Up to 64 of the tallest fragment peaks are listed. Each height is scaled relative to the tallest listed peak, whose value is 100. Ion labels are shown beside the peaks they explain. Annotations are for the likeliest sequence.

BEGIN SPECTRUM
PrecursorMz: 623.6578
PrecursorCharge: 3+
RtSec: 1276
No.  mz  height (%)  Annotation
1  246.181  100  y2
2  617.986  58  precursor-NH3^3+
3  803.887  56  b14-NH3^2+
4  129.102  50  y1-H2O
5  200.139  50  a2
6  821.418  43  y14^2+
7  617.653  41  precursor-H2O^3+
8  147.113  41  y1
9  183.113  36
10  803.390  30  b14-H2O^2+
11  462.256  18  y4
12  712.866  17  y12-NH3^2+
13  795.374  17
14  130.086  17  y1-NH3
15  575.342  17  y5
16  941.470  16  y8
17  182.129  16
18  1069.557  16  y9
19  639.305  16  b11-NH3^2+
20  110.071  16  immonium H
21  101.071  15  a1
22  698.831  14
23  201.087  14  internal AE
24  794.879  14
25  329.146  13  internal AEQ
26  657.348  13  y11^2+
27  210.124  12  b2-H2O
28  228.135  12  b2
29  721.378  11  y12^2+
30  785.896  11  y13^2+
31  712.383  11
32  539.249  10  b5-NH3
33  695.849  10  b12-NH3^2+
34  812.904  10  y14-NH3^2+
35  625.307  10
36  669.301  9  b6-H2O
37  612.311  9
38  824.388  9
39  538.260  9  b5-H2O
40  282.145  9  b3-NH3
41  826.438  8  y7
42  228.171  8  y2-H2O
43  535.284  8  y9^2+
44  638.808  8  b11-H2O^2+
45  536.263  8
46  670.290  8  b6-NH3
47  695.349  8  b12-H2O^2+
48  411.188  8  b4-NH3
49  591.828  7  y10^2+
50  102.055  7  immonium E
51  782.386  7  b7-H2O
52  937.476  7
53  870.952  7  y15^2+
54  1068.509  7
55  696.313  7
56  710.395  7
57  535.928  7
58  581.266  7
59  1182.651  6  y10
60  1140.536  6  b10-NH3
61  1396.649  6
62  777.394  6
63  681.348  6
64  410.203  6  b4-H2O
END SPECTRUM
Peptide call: QVAEQMLKDNHITDVK (0.99)
Elemental formula: C79H133N23O27S; Theoretical neutral mass: 1867.9462 Da; Cleavages seen: 13 of 15; Protein: Peptidase membrane zinc metallopeptidase putative (Amuc_0894, B2UQJ2); Position in protein: 64-79; Precursor neutral mass: 1867.952 Da

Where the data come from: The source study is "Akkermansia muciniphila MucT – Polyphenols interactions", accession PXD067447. Organism: Akkermansia muciniphila ATCC BAA-835. Experimental condition: strain: MucT (ATCC BAA-835); material: cells; medium: basal medium; treatment: vehicle control; time: 21 h. Proteolysis was carried out with trypsin. Spectra from Orbitrap Exploris 480, fragmentation method HCD.